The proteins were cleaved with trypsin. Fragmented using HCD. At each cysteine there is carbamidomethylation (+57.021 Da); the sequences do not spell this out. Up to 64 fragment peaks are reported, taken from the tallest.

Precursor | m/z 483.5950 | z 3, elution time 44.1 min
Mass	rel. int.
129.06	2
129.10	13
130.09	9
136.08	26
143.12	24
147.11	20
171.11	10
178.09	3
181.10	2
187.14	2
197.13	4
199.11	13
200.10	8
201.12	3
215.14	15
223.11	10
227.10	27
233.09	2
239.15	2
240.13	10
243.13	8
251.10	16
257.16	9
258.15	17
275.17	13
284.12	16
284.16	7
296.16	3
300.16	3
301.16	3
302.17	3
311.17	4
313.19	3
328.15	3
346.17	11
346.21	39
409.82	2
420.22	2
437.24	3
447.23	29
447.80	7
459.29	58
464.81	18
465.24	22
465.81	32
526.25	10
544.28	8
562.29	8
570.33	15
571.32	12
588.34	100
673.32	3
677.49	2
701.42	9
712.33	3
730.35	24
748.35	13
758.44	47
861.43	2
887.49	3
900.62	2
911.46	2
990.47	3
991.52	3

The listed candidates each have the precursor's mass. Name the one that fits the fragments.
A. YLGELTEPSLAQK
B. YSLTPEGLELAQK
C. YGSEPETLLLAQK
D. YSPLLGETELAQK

B, YSLTPEGLELAQK. The counts of b and y ions that match are 6 for A, 12 for B, 6 for C and 8 for D.

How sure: 99%
Labelled peaks: y1 147.11, y2 275.17, y3 346.21, y4 459.29, y5 588.34, y6 701.42, y7 758.44, y8 887.49, b2 251.10, b4 465.24, b5 562.29, b7 748.35, y1-H2O 129.10, y1-NH3 130.09, y2-H2O 257.16, y2-NH3 258.15, y5-H2O 570.33, b2-H2O 233.09, b3-H2O 346.17, b4-H2O 447.23, b5-H2O 544.28, b6-H2O 673.32, b7-H2O 730.35, a2 223.11, a4 437.24, internal-GL-CO 143.12, internal-GL 171.11, internal-TP-H2O 181.10, internal-LT-CO 187.14, internal-LT-H2O 197.13, internal-TP 199.11, internal-AQ 200.10, internal-SL 201.12, internal-LT 215.14, internal-PE 227.10, internal-LE 243.13, internal-PEG 284.12, internal-SLT-H2O 284.16, internal-EGL 300.16, internal-SLT 302.17, internal-LAQ 313.19, internal-TPE 328.15, internal-PEGLE 526.25, immonium Y 136.08